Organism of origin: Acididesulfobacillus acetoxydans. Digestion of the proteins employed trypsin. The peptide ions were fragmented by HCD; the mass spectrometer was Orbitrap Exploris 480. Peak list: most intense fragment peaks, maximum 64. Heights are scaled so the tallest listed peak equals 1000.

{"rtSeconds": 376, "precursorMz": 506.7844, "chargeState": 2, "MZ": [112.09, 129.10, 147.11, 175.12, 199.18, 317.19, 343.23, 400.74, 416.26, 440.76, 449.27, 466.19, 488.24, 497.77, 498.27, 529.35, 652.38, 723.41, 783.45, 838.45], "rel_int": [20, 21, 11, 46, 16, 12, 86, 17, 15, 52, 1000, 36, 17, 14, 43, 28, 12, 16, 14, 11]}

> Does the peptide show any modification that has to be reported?
No reportable modification.

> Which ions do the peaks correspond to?
- y(1) +R, 175.12
- y(3) +AA, 317.19
- y(4) +V, 416.26
- y(5) +L, 529.35
- y(6)++ +R, 343.23
- y(7)++ +D, 400.74
- y(8)++ +P, 449.27
- b(8), 838.45
- y(7)-NH3, 783.45
- y(8)-NH3++, 440.76
- p-H2O++, 497.77
- p-NH3++, 498.27
- internal PDRLVA, 652.38
- immonium R-NH3, 112.09

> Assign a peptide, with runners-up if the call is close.
DPDRLVAAR 0.99